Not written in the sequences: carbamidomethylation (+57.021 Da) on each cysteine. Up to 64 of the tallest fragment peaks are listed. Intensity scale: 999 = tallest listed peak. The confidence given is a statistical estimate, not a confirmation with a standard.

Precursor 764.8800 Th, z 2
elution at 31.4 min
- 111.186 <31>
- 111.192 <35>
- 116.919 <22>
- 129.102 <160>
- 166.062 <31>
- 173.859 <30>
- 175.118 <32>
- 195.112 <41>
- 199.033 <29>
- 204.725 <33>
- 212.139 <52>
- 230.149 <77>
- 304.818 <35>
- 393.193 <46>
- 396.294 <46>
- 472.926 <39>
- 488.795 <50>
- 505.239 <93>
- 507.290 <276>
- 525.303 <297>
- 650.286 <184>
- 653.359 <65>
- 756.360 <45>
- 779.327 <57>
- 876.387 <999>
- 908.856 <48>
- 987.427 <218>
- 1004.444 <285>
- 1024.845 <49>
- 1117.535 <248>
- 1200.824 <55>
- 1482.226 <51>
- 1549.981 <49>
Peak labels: y8 (876.39), y9 (1004.44), y10 (1117.54), y9-NH3 (987.43), y6 (650.29), y7 (779.33), y3 (393.19), precursor-NH3^2 (756.36), y1 (175.12)
Putative peptide: [+42.0106]-NVRLQPEAGESMR - 99%
Chemical formula: C62H105N21O22S
Calculated monoisotopic mass: 1527.7464 Da
Precursor mass error: -0.6 ppm
Order taken from the database: N1-R3, A8-E10, S11-M12

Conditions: Species: Homo sapiens. Note that fragmentation was by HCD.